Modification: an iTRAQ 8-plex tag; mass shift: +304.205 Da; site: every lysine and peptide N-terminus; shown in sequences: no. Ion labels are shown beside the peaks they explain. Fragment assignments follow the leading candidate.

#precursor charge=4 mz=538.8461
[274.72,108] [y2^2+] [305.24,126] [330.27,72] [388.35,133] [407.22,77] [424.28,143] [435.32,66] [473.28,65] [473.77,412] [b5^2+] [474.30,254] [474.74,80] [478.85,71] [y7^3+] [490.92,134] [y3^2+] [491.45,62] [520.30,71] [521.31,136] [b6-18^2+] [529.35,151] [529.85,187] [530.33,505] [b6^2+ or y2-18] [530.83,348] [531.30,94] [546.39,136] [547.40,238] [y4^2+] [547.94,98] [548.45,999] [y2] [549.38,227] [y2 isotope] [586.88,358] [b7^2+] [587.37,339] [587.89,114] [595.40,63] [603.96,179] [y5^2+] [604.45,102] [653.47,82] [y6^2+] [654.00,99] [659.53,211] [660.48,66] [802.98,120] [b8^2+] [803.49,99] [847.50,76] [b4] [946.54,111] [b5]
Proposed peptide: EVWQVILKPK (prob. 99%)
PTMs: only the fixed ones
Formula: C81[13C]21H170N23[15N]3O23
Mass error: +0.2 ppm
Cleavages seen: 6 of 9
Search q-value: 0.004
Protein match: Insulin receptor substrate 1 (Irs1, P35569)
Protein's organism: Mus musculus
Neutral mass: 2151.355 Da
Residues whose order the peaks leave open: E1-W3, P9-K10

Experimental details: The sample was taken from Mus musculus. The sample: strain: Ht22; material: cells; extract: PI3K p85 immunoprecipitate; mixed channels: astrocyte conditioned media x3, cell-free media x3, blocking-peptide negative control. The digesting enzyme was trypsin. Acquisition details: instrument Orbitrap Fusion, fragmentation CID. Fragments were measured at unit resolution, so match them within 0.5 m/z.